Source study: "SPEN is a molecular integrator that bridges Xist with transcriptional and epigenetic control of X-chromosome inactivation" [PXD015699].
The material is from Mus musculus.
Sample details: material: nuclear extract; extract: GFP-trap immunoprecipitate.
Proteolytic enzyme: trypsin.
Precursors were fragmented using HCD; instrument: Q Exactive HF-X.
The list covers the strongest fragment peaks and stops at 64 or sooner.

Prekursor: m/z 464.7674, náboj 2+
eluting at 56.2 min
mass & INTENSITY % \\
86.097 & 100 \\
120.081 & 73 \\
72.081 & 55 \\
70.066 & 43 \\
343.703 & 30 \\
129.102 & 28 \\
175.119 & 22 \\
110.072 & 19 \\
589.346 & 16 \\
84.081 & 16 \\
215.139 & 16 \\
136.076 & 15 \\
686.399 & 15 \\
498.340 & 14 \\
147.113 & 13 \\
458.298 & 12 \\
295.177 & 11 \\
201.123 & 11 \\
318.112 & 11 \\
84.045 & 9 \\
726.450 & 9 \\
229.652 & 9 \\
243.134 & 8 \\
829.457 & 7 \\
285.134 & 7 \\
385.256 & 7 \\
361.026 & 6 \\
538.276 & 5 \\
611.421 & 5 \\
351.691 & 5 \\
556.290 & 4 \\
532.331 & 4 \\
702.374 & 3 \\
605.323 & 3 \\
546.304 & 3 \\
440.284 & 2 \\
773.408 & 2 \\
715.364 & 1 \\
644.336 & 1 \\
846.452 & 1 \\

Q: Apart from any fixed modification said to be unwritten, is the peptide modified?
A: Negative.

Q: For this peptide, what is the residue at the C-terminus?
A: That is arginine (R).

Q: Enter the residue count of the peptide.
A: Residues: 8.

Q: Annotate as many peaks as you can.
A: 175.119 = y1 +R, 385.256 = y3 +LP, 498.340 = y4 +I, 611.421 = y5 +I, 726.450 = y6 +D, 829.457 = y7 +C, 318.112 = b3 +VCD, 70.066 = P immonium, 72.081 = V immonium, 86.097 = L/I immonium

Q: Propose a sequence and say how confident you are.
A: VCDIILPR - 99%

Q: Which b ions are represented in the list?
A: b3.

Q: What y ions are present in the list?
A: y1, y3, y4, y5, y6 and y7.